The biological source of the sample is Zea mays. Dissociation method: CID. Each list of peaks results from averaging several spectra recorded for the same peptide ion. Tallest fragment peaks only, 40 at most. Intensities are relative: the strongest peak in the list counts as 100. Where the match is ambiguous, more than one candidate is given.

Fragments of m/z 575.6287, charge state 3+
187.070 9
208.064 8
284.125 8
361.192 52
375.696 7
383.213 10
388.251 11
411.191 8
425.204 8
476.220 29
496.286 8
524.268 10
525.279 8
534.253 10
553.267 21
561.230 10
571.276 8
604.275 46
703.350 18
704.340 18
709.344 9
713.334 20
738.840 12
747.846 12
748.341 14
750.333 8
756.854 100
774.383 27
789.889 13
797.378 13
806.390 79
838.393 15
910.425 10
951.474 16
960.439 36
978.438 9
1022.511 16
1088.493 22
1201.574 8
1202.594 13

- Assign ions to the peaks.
  y2 +WR = 361.192; y3 +D = 476.220; y4 +Q = 604.275; y5 +V = 703.350; y6 +A = 774.383; y8 +GE = 960.439; y9 +Q = 1088.493; y10 +L = 1201.574; y12²⁺ +SH = 713.334; y13²⁺ +S = 756.854; y14²⁺ +V = 806.390; b5 = 524.268; b7²⁺ +LQ = 383.213; b9 +GE = 951.474; b10 +A = 1022.511; y12-H2O²⁺ = 704.340; y13-H2O²⁺ = 747.846; y13-NH3²⁺ = 748.341; y14-H2O²⁺ = 797.378; a5 = 496.286; int GE = 187.070; int VSSH = 411.191; int SSHL = 425.204

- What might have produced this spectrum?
  IVSSHLQGEAVQDWR
Match confidence: very strong, 99%

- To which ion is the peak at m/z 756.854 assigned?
  m/z 756.854, ion y13²⁺, the last 13 residues (SSHLQGEAVQDWR), charge 2+.

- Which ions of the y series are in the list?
  y2, y3, y4, y5, y6, y8, y9, y10, y12, y13 and y14.

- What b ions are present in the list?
  b5, b7, b9 and b10.

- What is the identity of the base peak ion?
  It is y13²⁺ at m/z 756.854: the last 13 residues (SSHLQGEAVQDWR), charge 2+.